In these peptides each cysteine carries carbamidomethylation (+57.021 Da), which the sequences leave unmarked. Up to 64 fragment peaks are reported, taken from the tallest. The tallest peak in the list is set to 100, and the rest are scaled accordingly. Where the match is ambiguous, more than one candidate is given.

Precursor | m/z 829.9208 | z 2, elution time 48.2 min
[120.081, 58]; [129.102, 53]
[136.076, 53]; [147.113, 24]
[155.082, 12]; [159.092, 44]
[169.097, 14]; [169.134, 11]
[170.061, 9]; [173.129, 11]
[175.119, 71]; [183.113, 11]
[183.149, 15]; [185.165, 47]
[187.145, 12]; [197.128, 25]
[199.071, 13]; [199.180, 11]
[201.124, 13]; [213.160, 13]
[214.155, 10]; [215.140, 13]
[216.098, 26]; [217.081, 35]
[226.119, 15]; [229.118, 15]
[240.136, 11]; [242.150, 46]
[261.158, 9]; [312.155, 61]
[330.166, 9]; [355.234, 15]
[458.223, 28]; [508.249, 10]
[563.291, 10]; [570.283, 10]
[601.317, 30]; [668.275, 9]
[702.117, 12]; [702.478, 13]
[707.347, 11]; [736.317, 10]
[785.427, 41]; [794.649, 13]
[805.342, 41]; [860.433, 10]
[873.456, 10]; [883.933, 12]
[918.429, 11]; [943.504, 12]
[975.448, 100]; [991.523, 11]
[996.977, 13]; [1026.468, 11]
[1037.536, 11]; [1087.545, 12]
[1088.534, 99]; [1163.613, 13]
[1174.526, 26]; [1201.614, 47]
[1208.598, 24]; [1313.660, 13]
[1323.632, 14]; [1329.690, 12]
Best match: DTLQILGIHCFGER
Probability correct: 0.99
PTMs: only the fixed ones | Formula: C72H115N21O22S | Precursor error: +1.5 ppm | Explained intensity: 51% | Precursor neutral mass: 1657.827 Da
Fragment ions:
ion	m/z
y8	975.45
y9	1088.53
y1	175.12
b3-H2O	312.16
imm(F)	120.08
y10	1201.61
internal LQ	242.15
y6	805.34
b2	217.08
y10 2+	601.32
b4	458.22
internal TL-H2O	197.13
internal LQI	355.23
b2-H2O	199.07
internal TL	215.14
y11	1329.69
internal TL-CO	187.15
y7	918.43
y4	508.25
internal LQ-CO	214.16
y5	668.28
b3	330.17

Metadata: The protease used was trypsin. The fragmentation method was HCD, and the measurements were made on Q Exactive HF.